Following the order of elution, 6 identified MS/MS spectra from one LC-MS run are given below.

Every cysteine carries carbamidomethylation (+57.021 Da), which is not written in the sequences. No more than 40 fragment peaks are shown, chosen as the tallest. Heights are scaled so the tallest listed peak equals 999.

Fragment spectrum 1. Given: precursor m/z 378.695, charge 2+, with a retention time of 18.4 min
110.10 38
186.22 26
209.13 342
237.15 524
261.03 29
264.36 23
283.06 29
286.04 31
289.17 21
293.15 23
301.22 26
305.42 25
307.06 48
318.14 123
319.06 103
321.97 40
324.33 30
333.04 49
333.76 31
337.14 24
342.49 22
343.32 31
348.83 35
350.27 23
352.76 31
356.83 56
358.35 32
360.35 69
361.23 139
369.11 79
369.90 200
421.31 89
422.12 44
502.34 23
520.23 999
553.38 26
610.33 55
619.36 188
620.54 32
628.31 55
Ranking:
1. HVVGCGK (0.99)
Peak assignments: [(421.31, "y4"), (520.23, "y5"), (619.36, "y6"), (237.15, "b2"), (553.38, "b5"), (610.33, "b6"), (186.22, "y2-H2O"), (318.14, "b3-H2O"), (209.13, "a2"), (369.90, "parent-H2O^2"), (620.54, "y6 iso1")]

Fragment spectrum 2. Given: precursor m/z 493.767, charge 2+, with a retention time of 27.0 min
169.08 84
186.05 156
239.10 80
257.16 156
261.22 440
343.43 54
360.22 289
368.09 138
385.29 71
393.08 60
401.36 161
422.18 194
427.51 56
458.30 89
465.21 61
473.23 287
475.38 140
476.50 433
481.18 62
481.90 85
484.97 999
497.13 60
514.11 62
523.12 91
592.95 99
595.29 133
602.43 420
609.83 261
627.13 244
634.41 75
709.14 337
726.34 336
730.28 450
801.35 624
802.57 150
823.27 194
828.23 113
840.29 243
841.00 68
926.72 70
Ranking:
1. ANAQEIVNK (0.99)
Peak assignments: [(261.22, "y2"), (360.22, "y3"), (473.23, "y4"), (602.43, "y5"), (730.28, "y6"), (801.35, "y7"), (401.36, "y7^2"), (458.30, "y8^2"), (186.05, "b2"), (257.16, "b3"), (385.29, "b4"), (514.11, "b5"), (627.13, "b6"), (726.34, "b7"), (840.29, "b8"), (169.08, "b2-NH3"), (239.10, "b3-H2O"), (368.09, "b4-NH3"), (497.13, "b5-NH3"), (823.27, "b8-NH3"), (484.97, "parent-H2O^2")]

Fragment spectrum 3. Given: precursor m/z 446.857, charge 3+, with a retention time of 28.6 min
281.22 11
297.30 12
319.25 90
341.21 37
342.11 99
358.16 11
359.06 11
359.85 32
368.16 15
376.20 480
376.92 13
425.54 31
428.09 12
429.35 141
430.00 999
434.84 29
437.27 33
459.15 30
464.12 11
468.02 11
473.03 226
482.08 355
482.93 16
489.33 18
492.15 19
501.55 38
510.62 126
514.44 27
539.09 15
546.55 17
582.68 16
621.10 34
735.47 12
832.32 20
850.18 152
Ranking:
1. SM[+15.9949]ADAEGDGLGGSR (0.90)
Peak assignments: [(319.25, "y3"), (376.20, "y4"), (359.85, "y8^2"), (621.10, "b6"), (850.18, "b9"), (425.54, "b9^2"), (482.08, "b10^2"), (510.62, "b11^2"), (473.03, "b10-H2O^2")]

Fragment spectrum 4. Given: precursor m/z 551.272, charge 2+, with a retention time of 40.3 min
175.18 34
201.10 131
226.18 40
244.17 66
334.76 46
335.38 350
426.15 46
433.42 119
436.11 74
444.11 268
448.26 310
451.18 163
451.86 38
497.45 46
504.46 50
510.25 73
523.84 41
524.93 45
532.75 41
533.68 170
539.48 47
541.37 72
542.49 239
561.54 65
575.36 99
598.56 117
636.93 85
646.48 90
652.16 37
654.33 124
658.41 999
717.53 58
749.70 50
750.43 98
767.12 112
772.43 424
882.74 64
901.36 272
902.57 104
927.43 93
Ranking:
1. AEENPILCR (0.99)
Peak assignments: [(175.18, "y1"), (335.38, "y2"), (448.26, "y3"), (658.41, "y5"), (772.43, "y6"), (901.36, "y7"), (451.18, "y7^2"), (201.10, "b2"), (444.11, "b4"), (541.37, "b5"), (654.33, "b6"), (927.43, "b8"), (426.15, "b4-H2O"), (750.43, "b7-NH3"), (542.49, "parent-H2O^2")]

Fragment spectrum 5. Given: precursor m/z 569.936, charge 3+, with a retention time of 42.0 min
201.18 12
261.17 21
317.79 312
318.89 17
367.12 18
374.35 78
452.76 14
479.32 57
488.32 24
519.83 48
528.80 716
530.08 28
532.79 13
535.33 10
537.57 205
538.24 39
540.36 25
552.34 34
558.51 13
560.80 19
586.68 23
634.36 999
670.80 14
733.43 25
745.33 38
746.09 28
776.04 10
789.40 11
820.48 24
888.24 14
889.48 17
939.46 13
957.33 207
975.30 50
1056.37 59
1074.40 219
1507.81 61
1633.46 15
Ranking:
1. SLGGDSGNEASVPYGAAR (0.90)
Peak assignments: [(374.35, "y4"), (634.36, "y6"), (317.79, "y6^2"), (733.43, "y7"), (820.48, "y8"), (1507.81, "y16"), (201.18, "b2"), (975.30, "b11"), (488.32, "b11^2"), (1074.40, "b12"), (586.68, "b13^2"), (745.33, "y16-H2O^2"), (957.33, "b11-H2O"), (479.32, "b11-H2O^2"), (1056.37, "b12-H2O"), (528.80, "b12-H2O^2"), (537.57, "b12^2 or y5")]

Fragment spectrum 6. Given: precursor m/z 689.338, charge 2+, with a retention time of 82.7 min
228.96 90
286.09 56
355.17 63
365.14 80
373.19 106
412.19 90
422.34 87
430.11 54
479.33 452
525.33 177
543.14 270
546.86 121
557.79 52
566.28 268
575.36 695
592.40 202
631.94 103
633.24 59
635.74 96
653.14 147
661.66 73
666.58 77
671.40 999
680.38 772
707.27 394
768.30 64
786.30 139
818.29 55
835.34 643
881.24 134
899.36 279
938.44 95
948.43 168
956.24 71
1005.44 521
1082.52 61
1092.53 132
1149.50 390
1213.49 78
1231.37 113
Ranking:
1. DLGSGLQDLGGSMK (0.99)
Peak assignments: [(365.14, "y3"), (422.34, "y4"), (479.33, "y5"), (592.40, "y6"), (707.27, "y7"), (835.34, "y8"), (948.43, "y9"), (1005.44, "y10"), (1092.53, "y11"), (546.86, "y11^2"), (1149.50, "y12"), (575.36, "y12^2"), (631.94, "y13^2"), (228.96, "b2"), (286.09, "b3"), (373.19, "b4"), (430.11, "b5"), (543.14, "b6"), (671.40, "b7"), (786.30, "b8"), (899.36, "b9"), (1231.37, "b13"), (818.29, "y8-NH3"), (566.28, "y12-H2O^2"), (355.17, "b4-H2O"), (412.19, "b5-H2O"), (525.33, "b6-H2O"), (768.30, "b8-H2O"), (938.44, "b10-H2O"), (1082.52, "b12-H2O"), (1213.49, "b13-H2O"), (680.38, "parent-H2O^2")]

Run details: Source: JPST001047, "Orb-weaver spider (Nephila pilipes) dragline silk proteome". The sample material stems from Nephila pilipes. Conditions of this sample: material: dragline silk. Peptides were produced with trypsin as the protease. Spectrometer: LTQ Orbitrap. Fragments were measured at unit resolution, so match them within 0.5 m/z.